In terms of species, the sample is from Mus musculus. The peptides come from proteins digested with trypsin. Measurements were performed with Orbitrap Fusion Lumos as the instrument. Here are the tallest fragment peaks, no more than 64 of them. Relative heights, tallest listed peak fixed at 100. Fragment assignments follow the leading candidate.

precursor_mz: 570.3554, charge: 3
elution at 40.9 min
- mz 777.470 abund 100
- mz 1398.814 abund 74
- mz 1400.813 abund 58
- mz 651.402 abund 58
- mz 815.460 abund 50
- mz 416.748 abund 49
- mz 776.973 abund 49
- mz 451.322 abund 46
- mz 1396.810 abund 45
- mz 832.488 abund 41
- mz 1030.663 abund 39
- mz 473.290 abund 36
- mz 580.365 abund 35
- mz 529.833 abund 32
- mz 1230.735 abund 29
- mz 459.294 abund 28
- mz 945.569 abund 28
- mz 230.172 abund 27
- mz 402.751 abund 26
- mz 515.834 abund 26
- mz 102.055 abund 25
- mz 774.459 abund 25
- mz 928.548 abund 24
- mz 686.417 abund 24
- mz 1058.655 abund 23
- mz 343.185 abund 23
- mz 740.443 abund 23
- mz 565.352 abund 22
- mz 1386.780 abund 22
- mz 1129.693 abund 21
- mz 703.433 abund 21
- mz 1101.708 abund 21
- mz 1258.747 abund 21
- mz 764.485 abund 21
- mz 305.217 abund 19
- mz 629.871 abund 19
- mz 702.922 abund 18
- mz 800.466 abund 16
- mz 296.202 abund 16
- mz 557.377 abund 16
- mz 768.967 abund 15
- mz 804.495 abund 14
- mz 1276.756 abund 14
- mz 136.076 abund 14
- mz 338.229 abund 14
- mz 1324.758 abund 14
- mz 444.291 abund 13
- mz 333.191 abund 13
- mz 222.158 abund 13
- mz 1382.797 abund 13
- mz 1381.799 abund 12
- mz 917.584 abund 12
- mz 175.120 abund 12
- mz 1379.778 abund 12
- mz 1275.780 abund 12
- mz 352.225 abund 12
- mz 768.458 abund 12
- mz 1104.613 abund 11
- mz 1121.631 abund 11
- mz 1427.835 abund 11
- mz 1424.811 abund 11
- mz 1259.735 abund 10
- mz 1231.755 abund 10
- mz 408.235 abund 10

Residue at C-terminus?
K (lysine).

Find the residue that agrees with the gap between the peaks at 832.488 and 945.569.
That is a gap of 113.081, so it matches leucine or isoleucine (L/I) (residue mass 113.084).

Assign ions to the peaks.
y(1)	451.32
y(2)	580.37
y(3)	651.40
y(4)	764.49
b(3)++	352.23
b(4)	832.49
b(4)++	416.75
b(5)	945.57
b(5)++	473.29
b(6)	1058.66
b(6)++	529.83
b(7)	1129.69
b(7)++	565.35
b(8)	1258.75
b(8)++	629.87
y(8)-H2O	1230.74
b(2)-NH3	557.38
b(3)-NH3	686.42
b(4)-NH3	815.46
b(4)-NH3++	408.24
b(5)-NH3	928.55
a(4)	804.50
a(5)	917.58
a(6)	1030.66
immonium E	102.06
tag ion	305.22

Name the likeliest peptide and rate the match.
[TMTpro]-RIEELLAEK[TMTpro]
Confidence in the match: confident, 99%